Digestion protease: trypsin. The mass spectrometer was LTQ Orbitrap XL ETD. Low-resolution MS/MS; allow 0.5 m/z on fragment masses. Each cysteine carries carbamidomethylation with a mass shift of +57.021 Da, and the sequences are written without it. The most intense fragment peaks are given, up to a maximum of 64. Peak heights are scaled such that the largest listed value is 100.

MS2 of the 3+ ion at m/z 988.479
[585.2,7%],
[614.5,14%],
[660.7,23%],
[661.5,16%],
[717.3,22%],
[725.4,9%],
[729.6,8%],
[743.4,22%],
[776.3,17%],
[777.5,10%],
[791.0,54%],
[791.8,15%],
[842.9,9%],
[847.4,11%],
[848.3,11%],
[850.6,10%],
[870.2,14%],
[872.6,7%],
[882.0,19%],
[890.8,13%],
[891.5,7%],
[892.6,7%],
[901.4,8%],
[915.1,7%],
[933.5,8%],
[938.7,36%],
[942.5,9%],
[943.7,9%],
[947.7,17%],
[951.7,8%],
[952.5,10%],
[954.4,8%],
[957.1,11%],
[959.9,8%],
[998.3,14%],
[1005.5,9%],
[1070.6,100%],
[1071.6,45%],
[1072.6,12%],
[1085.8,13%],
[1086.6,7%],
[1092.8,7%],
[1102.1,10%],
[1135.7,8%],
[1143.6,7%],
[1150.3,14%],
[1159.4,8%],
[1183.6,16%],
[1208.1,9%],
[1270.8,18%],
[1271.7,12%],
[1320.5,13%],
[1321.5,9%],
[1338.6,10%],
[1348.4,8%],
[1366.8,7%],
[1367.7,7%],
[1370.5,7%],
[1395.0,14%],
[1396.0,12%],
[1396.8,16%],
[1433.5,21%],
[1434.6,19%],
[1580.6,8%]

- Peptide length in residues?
  Peptide length = 25 residues.

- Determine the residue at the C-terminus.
  R, arginine.

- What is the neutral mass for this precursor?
  2962.415 Da, from (m/z − 1.00728) × 3.

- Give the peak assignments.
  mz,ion
614.5,y5
743.4,y6
872.6,y7
1070.6,y9
1183.6,y10
1270.8,y11
915.1,y16++
1159.4,y20++
776.3,b6
1320.5,b11
1433.5,b12
717.3,b12++
1580.6,b13
791.0,b13++
847.4,b14++
890.8,b15++
947.7,b16++
998.3,b17++
1338.6,b23++
725.4,y6-H2O
952.5,y8-NH3
1366.8,y12-NH3
882.0,b15-H2O++
938.7,b16-H2O++
1102.1,b19-H2O++
777.5,b6 isotope
1071.6,y9 isotope
1271.7,y11 isotope
1321.5,b11 isotope
1367.7,y12-NH3 isotope
1434.6,b12 isotope

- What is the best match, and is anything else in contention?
  M[Oxidation]EEQLEDDENALFLSLTPEEVVQLR (confident)

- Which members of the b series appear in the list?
  b6, b11, b12, b13, b14, b15, b16, b17 and b23.

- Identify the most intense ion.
  The ion y9 accounts for m/z 1070.6: the last 9 residues (TPEEVVQLR), charge 1+.